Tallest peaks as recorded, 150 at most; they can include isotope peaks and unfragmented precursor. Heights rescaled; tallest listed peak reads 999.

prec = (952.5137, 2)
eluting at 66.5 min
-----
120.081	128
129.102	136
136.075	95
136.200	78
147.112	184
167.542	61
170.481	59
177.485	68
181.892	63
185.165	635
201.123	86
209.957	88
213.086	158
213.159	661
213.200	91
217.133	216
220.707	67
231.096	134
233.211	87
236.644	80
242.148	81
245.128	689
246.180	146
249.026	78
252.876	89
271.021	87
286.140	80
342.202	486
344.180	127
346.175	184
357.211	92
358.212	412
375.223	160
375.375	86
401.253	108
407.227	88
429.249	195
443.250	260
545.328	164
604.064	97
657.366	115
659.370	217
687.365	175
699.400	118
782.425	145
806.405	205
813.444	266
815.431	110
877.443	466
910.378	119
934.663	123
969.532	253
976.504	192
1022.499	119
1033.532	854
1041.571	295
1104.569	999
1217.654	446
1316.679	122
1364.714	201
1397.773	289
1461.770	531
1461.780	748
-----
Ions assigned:
y1	147.112
y2	246.180
y3	375.223
y5	545.328
y6	659.370
y7	806.405
y8	877.443
y9	976.504
y10	1033.532
y11	1104.569
y12	1217.654
y13	1364.714
y14	1461.780
b2	213.159
b3	342.202
b4	443.250
b6	687.365
y1-H2O	129.102
y3-H2O	357.211
y8-CH4SO	813.444
y10-CH4SO	969.532
y14-CH4SO	1397.773
a2	185.165
int(ET-H2O)	213.086
int(PF-CO)	217.133
int(ET)	231.096
int(IAG)	242.148
int(PF)	245.128
int(IET)	344.180
int(TPF)	346.175
int(PFI)	358.212
int(PFIA)	429.249
immonium F	120.081
Proposed peptide: VIETPFIAGVAM(+15.99)NGIEVK
Match confidence: 0.99
Could also be: none found
Mods: oxidation on M12
Mass error: +0.2 ppm
Intensity explained: 75%
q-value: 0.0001
Source protein: Flotillin-like protein FloA (floA, Q99TS3)
Position in protein: 130-147
Stretches of unproven order: V1-I2, G14-I15

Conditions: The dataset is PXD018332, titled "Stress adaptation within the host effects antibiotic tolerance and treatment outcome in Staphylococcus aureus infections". The specimen is from Staphylococcus aureus. Recorded for this sample: extract: insoluble protein fraction, trypsin digest. Digestion was done with trypsin. Measured on Q Exactive.